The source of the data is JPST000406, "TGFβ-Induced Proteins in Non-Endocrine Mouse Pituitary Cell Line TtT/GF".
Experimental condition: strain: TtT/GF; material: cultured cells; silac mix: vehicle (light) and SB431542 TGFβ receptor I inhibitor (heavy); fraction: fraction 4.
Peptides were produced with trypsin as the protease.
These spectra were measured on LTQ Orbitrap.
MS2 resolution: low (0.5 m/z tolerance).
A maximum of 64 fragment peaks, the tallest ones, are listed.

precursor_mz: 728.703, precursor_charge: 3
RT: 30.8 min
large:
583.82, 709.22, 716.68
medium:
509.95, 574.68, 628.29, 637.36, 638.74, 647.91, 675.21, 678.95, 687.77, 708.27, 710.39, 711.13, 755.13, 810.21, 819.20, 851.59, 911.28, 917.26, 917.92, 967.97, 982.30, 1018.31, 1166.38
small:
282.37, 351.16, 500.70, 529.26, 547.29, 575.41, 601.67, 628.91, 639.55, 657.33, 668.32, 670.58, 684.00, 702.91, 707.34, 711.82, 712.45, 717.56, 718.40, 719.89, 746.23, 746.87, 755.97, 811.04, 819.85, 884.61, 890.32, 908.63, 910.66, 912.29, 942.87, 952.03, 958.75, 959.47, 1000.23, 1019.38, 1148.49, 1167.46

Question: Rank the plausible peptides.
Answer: DK(+6)TPVQSQQPSATTPSGADEK(+6), 99%

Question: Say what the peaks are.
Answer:
709.22,y7
583.82,y12++
1018.31,b9
1166.38,y12
810.21,y8
917.26,y18++
911.28,y9
637.36,b12++
967.97,y19++
675.21,b6
819.20,y16++
710.39,y7 13C
687.77,b13++
755.13,y15++
509.95,b9++
574.68,y12-H2O++
628.29,b12-H2O++
638.74,y13-H2O++
982.30,y10
647.91,y13++
890.32,b8
351.16,b3
1167.46,y12 13C
811.04,y8 13C
547.29,b5
711.82,y14++
1019.38,b9 13C
952.03,b19++
912.29,y9 13C
601.67,b11++

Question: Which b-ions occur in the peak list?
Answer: b3, b5, b6, b8, b9, b11, b12, b13 and b19.